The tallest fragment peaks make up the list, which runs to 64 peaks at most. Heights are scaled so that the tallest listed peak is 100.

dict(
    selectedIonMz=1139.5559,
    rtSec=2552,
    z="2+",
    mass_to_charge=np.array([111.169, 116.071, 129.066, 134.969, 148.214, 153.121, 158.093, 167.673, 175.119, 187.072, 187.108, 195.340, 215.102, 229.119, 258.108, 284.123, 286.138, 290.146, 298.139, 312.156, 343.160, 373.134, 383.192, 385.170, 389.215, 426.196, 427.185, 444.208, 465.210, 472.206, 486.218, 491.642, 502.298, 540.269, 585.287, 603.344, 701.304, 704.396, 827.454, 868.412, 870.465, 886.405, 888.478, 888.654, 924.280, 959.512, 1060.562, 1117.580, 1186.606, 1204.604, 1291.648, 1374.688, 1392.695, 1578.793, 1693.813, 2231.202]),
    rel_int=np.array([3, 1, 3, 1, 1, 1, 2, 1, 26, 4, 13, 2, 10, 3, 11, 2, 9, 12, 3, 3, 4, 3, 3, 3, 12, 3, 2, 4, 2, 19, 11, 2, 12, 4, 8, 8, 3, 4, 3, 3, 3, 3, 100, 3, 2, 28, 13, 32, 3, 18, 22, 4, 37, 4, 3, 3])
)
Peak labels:
129.07,AG internal
158.09,y1-NH3
175.12,y1
187.07,GE internal
187.11,a2
215.10,b2
229.12,ID internal
258.11,AGE internal
286.14,b3
290.15,y2
343.16,b4
389.22,y3
444.21,a5
472.21,b5
502.30,y4
585.29,b6
603.34,y5
704.40,y6
868.41,b9-H2O
870.47,y8-H2O
886.41,b9
888.48,y8
959.51,y9
1060.56,y10
1117.58,y11
1186.61,y12-H2O
1204.60,y12
1291.65,y13
1374.69,y14-H2O
1392.70,y14
1578.79,y16
1693.81,y17
Interpretation: DVAGEIDSVTSSGTAPSTTLVDR
P(correct): 99%
Formula: C93H156N26O40; Monoisotopic mass: 2277.0972 Da; Precursor error: +0.0 ppm; Intensity explained: 87%; Observed mass: 2277.097 Da

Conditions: Source organism: Homo sapiens. Fragmentation type: HCD.